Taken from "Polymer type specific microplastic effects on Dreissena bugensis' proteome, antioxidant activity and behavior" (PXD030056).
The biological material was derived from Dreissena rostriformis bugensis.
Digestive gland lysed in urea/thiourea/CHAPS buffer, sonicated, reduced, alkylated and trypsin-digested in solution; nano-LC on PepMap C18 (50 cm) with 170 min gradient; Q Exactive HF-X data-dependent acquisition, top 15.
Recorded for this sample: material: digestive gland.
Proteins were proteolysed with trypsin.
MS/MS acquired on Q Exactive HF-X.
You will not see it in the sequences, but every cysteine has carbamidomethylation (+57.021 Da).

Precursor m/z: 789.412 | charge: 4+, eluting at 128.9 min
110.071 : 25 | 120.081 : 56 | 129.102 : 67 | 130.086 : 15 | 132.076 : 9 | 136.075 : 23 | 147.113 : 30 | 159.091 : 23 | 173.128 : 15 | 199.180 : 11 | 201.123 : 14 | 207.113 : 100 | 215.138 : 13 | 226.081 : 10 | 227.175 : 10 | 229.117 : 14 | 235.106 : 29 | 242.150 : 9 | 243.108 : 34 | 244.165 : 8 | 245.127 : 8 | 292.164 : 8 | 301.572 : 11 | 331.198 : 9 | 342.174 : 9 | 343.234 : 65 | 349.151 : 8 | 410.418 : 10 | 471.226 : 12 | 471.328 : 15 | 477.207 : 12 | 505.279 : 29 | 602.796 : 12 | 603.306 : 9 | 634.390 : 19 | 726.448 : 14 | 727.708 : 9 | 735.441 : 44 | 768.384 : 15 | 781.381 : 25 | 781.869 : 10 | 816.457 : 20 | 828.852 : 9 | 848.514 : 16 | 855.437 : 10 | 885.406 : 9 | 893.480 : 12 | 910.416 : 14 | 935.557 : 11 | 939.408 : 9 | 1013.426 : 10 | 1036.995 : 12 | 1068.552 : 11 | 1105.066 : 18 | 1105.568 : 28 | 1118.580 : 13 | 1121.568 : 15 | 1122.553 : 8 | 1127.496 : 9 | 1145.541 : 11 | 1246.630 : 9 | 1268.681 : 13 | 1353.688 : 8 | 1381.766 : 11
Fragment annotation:
- 147.113: y1
- 343.234: y3
- 471.328: y4
- 634.390: y5
- 735.441: y6
- 848.514: y7
- 935.557: y8
- 1268.681: y11
- 1381.766: y12
- 1105.066: y19(2+)
- 893.480: y23(3+)
- 235.106: b2
- 349.151: b3
- 477.207: b4
- 1036.995: b18(2+)
- 129.102: y1-18
- 130.086: y1-17
- 1145.541: b20-17(2+)
- 207.113: a2
- 173.128: int(SI-28)
- 201.123: int(SI)
- 215.138: int(IT)
- 229.117: int(VE)
- 243.108: int(NQ)
- 292.164: int(YK)
- 342.174: int(NQV)
- 471.226: int(PEMI)
- 110.071: imm H
- 120.081: imm F
- 136.075: imm Y
- 1105.568: y19(2+) M+1
Leading candidate: SFNQVEIKPEMIGHYLGEFSITYKPVK (0.99)
Mods: none | Elemental formula: C147H224N34O41S | Monoisotopic mass: 3153.6209 Da | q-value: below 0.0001 | Protein: 40S ribosomal protein S15 (DPMN_107047, A0A9D4QKN1) | Residues: 101-127